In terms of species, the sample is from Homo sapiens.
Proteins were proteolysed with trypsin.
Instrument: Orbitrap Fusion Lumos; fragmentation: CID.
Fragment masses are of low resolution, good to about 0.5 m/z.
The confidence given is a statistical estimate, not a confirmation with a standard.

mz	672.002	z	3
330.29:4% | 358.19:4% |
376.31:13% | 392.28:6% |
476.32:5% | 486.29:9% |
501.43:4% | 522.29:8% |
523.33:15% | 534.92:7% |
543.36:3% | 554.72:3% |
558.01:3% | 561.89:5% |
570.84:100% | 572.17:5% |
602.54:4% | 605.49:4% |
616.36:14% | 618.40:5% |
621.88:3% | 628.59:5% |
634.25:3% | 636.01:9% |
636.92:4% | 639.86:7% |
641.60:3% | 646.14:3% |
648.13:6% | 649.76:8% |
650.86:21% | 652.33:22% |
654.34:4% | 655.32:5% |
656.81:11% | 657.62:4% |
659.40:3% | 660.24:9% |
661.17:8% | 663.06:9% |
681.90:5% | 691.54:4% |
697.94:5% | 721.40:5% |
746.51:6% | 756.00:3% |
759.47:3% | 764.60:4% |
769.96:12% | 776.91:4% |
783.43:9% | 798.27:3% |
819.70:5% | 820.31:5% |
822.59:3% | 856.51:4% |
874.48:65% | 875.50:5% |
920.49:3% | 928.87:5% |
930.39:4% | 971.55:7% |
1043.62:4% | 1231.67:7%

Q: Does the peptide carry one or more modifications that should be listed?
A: Yes, specifically a TMT 6/10/11-plex tag on the N-terminus, oxidation on M12 and a TMT 6/10/11-plex tag on K13.

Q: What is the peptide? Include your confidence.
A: (+229.16)-AELESDPPYMEM(+15.99)K(+229.16)
Match confidence: 99%
Also possible: -

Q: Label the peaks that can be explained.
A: y1+ 376.31, y4++ 392.28, b7++ 486.29, y6++ 522.29, y2+ 523.33, b8++ 534.92, b3+ 543.36, y7++ 570.84, b9++ 616.36, y3+ 652.33, y9-H2O++ 663.06, b10++ 681.90, b11++ 746.51, b5+ 759.47, y4+ 783.43, b6-H2O+ 856.51, b6+ 874.48, b6+ isotope 875.50, b7+ 971.55, y6+ 1043.62, b9+ 1231.67

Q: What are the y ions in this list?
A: y1, y2, y3, y4, y6 and y7.

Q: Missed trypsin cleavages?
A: The peptide contains none.

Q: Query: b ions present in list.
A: b3, b5, b6, b7, b8, b9, b10 and b11.